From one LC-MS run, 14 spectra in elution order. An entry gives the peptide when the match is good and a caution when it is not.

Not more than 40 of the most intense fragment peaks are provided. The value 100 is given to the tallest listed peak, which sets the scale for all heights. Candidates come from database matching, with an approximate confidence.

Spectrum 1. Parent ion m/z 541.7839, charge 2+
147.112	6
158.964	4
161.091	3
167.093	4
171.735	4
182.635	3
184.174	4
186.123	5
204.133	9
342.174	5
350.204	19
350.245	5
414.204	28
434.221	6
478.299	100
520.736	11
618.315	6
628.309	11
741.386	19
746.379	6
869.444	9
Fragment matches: y1 +K at 147.11; y2 +G at 204.13; y4 +TE at 434.22; y5 +H[+57.0215] at 628.31; y6 +I at 741.39; y7 +Q at 869.44; b4 at 342.17; a3 at 186.12
Sequence: GGVQIH[+57.0215]TEGK - moderate

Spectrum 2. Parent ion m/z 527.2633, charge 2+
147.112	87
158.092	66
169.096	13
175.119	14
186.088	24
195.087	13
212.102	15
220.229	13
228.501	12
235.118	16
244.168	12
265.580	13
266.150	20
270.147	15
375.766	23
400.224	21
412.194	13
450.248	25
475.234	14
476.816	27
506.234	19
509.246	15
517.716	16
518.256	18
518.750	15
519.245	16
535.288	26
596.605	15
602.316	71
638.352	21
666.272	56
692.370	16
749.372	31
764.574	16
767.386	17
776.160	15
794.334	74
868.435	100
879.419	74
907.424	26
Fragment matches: y1 +K at 147.11; y4^2 +E[+21.9819]QL at 270.15; y5 +V at 638.35; y6 +E at 767.39; y7 +T at 868.44; b2 +NA at 186.09; b6 at 666.27; b7 +Q at 794.33; b8 +L at 907.42; y6-18 at 749.37; a2 at 158.09; a8 at 879.42; precursor-18^2 at 518.26; precursor-17^2 at 518.75
Sequence: NATEVEQLK with a sodium ion in place of a proton (+21.982 Da) (unlocalised) - high
Source protein: Uncharacterized protein (B9G79_04000, A0A1Z3N5P7)

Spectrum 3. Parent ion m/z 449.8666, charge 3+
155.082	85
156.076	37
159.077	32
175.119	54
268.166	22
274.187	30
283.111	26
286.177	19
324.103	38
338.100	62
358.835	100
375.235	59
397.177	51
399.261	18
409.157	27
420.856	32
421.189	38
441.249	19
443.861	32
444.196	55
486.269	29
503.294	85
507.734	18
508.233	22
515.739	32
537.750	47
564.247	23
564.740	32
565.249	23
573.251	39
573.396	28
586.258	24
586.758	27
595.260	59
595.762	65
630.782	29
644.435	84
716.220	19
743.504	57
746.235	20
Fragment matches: y1 +R at 175.12; y2 +V at 274.19; y3 +T at 375.24; y4 +Q at 503.29; y9^2 at 537.75; y9^3 at 358.84; y10^2 +D at 595.26; y10^3 at 397.18; y11^2 +A at 630.78; y11^3 at 420.86; b2 +SA at 159.08; b7 at 746.24; y4-17 at 486.27; y10-18^2 at 586.26; precursor-18^3 at 443.86; precursor-17^3 at 444.20; int E[+37.9469]AV at 338.10; y11^3 13C at 421.19; y10-18^2 13C at 586.76; y10^2 13C at 595.76
Sequence: SADFSEAVQTVR and a calcium ion in place of two protons (+37.947 Da), position not fixed by the fragments - high
Source protein: Major outer membrane protein (Bd0427, Q6MQN4)

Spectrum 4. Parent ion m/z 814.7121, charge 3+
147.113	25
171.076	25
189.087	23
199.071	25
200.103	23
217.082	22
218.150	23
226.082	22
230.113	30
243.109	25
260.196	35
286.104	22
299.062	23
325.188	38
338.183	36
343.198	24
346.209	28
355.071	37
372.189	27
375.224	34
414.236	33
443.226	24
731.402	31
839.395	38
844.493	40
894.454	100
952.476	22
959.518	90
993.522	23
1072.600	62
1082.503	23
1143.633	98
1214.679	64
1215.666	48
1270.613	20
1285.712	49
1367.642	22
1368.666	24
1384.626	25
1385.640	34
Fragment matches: y1 +K at 147.11; y2 +A at 218.15; y3 +Q at 346.21; y9 at 1082.50; b3 +ENK at 372.19; b4 +A at 443.23; b2-18 at 226.08
Sequence: ENKAAM[+15.9949]LINGDWSWGDYQQAK via the M+1 peak - moderate

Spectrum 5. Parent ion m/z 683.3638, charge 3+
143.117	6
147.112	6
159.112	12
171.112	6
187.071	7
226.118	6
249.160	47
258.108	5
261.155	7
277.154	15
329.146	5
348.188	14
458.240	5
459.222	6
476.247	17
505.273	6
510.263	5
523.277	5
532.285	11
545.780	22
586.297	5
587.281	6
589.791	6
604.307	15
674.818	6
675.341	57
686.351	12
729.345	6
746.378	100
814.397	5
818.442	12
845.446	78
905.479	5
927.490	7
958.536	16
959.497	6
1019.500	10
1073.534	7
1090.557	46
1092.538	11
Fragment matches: y1 +K at 147.11; y2 +N at 261.16; y3 +S at 348.19; y4 +Q at 476.25; y5 +Q at 604.31; y6 +A at 675.34; y7 +A at 746.38; y8 +V at 845.45; y9 +L at 958.54; b2 +YI at 277.15; b6 at 818.44; b7 +S at 905.48; b8^2 +N at 510.26; b9 +A at 1090.56; b9^2 at 545.78; y4-18 at 458.24; y4-17 at 459.22; y5-18 at 586.30; y5-17 at 587.28; y7-17 at 729.35; b9-17 at 1073.53; a2 at 249.16; int VA-28 at 143.12; int VA at 171.11
Sequence: YIQDK[+57.0215]LSNALVAAQQSNK - moderate

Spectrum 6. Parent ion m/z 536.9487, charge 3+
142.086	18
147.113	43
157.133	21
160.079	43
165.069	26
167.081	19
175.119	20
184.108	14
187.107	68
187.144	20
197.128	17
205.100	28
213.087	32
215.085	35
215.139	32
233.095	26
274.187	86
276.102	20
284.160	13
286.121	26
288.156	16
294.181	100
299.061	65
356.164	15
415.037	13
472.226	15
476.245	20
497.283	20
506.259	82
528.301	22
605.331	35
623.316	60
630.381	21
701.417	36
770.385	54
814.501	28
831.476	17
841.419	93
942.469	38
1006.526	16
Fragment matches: y1 +K at 147.11; y2 +F at 294.18; y4 +PD at 506.26; y5 +V at 605.33; y8 +NTK[+58.0055] at 1006.53; b2 +M[+15.9949]Q at 276.10; b4-18 at 472.23
Sequence: M[+15.9949]QTIINTK[+58.0055]VPDFK - moderate

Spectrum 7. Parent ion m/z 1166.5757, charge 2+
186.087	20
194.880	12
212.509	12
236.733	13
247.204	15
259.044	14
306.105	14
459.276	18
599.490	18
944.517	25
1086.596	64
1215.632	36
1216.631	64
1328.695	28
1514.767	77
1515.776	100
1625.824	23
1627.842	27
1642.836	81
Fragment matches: y8 at 944.52; y10 +AA at 1086.60; y11 +E at 1215.63; y12 +I at 1328.70; y14 +GE at 1514.77; y15 +Q at 1642.84; b2 +NA at 186.09; y15-17 at 1625.82; y11 13C at 1216.63; y14 13C at 1515.78
Sequence: NASGQMVQGEIEAASQQEAIIR via the M+2 peak - high
Backbone bonds with an ion: 7 of 21; Source protein: Pilus assembly protein PilC (B9G79_11285, A0A1Z3N9H9)

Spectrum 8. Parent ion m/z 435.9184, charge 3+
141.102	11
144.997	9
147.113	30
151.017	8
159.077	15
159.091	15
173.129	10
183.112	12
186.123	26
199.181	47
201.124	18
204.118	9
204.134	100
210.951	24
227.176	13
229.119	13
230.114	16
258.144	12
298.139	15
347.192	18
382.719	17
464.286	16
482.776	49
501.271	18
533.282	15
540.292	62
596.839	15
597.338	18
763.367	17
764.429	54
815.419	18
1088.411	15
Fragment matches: y1 +K at 147.11; y2 +G at 204.13; y4 +FL at 464.29; y6 +K[+57.0215]D at 764.43; y6^2 at 382.72; y8^2 +SI at 482.78; y9^2 +D at 540.29; y10^2 +L at 596.84; b2 +IL at 227.18; y2-18 at 186.12; a2 at 199.18; int SI-28 at 173.13; int SI-18 at 183.11; int SI at 201.12; int LD at 229.12; y10^2 13C at 597.34
Sequence: ILDSIK[+57.0215]DFLGK - moderate

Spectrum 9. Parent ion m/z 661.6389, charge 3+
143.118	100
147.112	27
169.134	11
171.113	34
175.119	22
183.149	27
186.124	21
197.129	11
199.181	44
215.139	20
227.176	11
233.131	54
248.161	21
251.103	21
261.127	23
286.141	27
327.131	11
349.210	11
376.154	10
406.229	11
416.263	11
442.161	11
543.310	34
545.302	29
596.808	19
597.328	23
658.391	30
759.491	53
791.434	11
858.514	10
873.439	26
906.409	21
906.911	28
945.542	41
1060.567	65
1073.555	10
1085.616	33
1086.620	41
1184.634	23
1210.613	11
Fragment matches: y1 +K at 147.11; y2 +T at 248.16; y3 +T at 349.21; y5 +FT at 597.33; y7 +FE at 873.44; y9 +TV at 1073.56; y10 +H at 1210.61; y14^2 at 906.41; b2 +GL at 171.11; b3 +D at 286.14; y10-18^2 at 596.81; a2 at 143.12; int DYY at 442.16; y14^2 13C at 906.91
Sequence: GLDYYC[+57.0215]HTVFEFTTTK via the M+1 peak - very high
Backbone bonds with an ion: 9 of 15; Source protein: Histidine--tRNA ligase (hisS, P60913)

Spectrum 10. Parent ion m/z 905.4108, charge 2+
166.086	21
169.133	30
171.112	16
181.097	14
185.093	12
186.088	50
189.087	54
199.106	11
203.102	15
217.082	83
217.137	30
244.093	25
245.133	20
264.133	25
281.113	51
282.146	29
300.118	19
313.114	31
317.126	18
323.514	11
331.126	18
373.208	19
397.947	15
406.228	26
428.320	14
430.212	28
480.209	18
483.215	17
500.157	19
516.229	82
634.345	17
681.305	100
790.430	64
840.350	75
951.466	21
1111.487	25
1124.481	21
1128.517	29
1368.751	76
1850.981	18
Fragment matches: y1 +F at 166.09; y2 +D at 281.11; y4 +TT at 483.22; y6 +PT at 681.31; b2 +IM at 245.13; b4 +GQ at 430.21; b11 at 1128.52; b11-17 at 1111.49; a2 at 217.14; int MGQ at 317.13; int PTTTD at 516.23
Sequence: IMGQIDNNAGNPTTTDF via the M+1 peak - high
Backbone bonds with an ion: 6 of 16; Source protein: PilQ (pilQ, D3K484)

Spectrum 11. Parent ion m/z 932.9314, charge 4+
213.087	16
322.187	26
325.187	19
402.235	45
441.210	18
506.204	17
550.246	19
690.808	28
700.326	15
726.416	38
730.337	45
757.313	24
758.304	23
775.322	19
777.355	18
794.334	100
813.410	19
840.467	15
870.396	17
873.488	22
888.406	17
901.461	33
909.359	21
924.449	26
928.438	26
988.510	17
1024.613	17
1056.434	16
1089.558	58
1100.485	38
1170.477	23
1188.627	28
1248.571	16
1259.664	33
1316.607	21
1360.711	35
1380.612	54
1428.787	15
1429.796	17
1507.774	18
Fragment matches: y6 at 550.25; y8 +PM[+15.9949] at 794.33; y9 +D at 909.36; y10 +F at 1056.43; y11 +N at 1170.48; y13 +PL at 1380.61; y13^2 at 690.81; y25^2 at 1248.57; b7 at 775.32; b8 +I at 888.41; y8-64 at 730.34; y13-64 at 1316.61; b2-17 at 213.09; b7-18 at 757.31; b7-17 at 758.30; b8-18 at 870.40; b10-18 at 1100.49; int PLN at 325.19; int PTGGQ at 441.21
Sequence: QTQSDQSIETLPTGGQSTAIDSTPLNFDPM[+15.9949]GSDSGK via the M+2 peak - high
Backbone bonds with an ion: 9 of 35; Source protein: Peptidoglycan-associated lipoprotein (pal, A0A1Z3NBG7)

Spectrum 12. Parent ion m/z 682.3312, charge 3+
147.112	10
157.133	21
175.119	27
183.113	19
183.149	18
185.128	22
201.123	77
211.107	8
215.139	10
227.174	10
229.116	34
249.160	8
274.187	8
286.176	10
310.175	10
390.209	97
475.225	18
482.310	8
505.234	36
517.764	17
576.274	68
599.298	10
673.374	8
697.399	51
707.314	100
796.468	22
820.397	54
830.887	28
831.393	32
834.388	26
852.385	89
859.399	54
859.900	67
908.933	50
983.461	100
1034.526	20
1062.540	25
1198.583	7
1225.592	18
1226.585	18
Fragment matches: -
Sequence: not identified

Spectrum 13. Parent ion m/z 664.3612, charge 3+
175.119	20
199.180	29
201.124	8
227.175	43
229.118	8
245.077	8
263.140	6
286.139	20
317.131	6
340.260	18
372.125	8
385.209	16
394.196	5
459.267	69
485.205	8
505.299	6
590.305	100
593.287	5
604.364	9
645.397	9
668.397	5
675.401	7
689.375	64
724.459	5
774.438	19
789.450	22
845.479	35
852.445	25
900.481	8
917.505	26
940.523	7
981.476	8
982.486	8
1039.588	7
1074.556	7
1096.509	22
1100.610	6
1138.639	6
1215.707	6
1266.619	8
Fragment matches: y1 +R at 175.12; y4 +GQV at 459.27; y5 +M at 590.31; y6 +V at 689.38; y7 +Y at 852.45; y8 +E at 981.48; y9 +D at 1096.51; y11 +GL at 1266.62; b2 +IL at 227.18; b3 +I at 340.26; b7 at 724.46; b11 at 1138.64; a2 at 199.18; int LD-28 at 201.12; int LD at 229.12; int DE at 245.08; int YV at 263.14; int IGD at 286.14; int IGDV at 385.21; y8 13C at 982.49
Sequence: ILIIGDVGLDEYVMGQVR via the M+1 peak - very high
Backbone bonds with an ion: 10 of 17; Source protein: D-glycero-beta-D-manno-heptose-7-phosphate kinase (B9G79_14855, A0A1Z3NBA1)

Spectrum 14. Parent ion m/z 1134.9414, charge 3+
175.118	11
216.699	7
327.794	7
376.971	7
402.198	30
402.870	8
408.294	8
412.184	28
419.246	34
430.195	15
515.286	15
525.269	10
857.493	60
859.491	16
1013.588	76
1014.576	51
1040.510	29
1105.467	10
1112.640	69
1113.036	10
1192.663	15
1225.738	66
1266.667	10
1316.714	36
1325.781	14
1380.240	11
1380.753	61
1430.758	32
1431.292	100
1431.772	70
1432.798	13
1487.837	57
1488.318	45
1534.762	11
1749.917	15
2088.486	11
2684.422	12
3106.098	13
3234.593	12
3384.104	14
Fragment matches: y1 +R at 175.12; y3 +ML at 419.25; y7 at 857.49; y9 +GV at 1013.59; y10 +V at 1112.64; y11 +I at 1225.74; y21^2 at 1192.66; y23^2 +TF at 1316.71; y25^2 +GA at 1380.75; y26^2 +T at 1431.29; b5-17 at 412.18; b6-17 at 525.27
Sequence: SNGGLLTGATFTQRPDLYN[+0.9840]AVIVGVPLLDMLR - moderate; SNGGLLTGATFTQ[+0.9840]RPDLYNAVIVGVPLLDMLR - very low
The peaks do not settle the modification site.

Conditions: The digesting enzyme was trypsin. Method used for fragmentation: HCD.